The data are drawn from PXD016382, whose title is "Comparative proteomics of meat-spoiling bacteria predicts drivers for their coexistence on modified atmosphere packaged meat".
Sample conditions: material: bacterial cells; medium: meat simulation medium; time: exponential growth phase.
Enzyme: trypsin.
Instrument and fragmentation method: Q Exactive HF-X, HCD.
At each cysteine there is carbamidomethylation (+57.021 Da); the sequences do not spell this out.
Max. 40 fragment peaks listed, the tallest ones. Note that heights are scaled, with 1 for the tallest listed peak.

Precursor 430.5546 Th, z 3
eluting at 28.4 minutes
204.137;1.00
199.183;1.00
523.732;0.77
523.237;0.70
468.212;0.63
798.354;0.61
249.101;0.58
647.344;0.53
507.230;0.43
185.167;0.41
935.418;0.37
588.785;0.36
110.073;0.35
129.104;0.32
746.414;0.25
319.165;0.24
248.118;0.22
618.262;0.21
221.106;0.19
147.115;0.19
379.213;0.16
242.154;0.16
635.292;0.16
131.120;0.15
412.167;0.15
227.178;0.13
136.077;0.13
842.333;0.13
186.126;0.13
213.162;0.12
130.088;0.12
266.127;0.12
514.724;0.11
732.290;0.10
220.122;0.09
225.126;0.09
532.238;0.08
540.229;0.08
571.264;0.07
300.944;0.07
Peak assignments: {"147.115": "y1", "204.137": "y2", "319.165": "y3", "507.230": "y5", "635.292": "y6", "798.354": "y7", "935.418": "y8", "468.212": "y8++", "532.238": "y9++", "588.785": "y10++", "227.178": "b2", "129.104": "y1-H2O", "130.088": "y1-NH3", "186.126": "y2-H2O", "618.262": "y6-NH3", "523.237": "y9-H2O++", "523.732": "y9-NH3++", "199.183": "a2", "242.154": "internal IQ", "266.127": "internal QH", "379.213": "internal IQH", "110.073": "Imm-H", "136.077": "Imm-Y"}
Assignment: IIQHYQGMDGK (99%)
Modified residues: none | Calculated mass: 1288.6234 Da | Precursor error: +14.4 ppm | Explained intensity: 71% | Cleavages seen: 9 of 10 | Protein's organism: Carnobacterium maltaromaticum | Precursor neutral mass: 1288.642 Da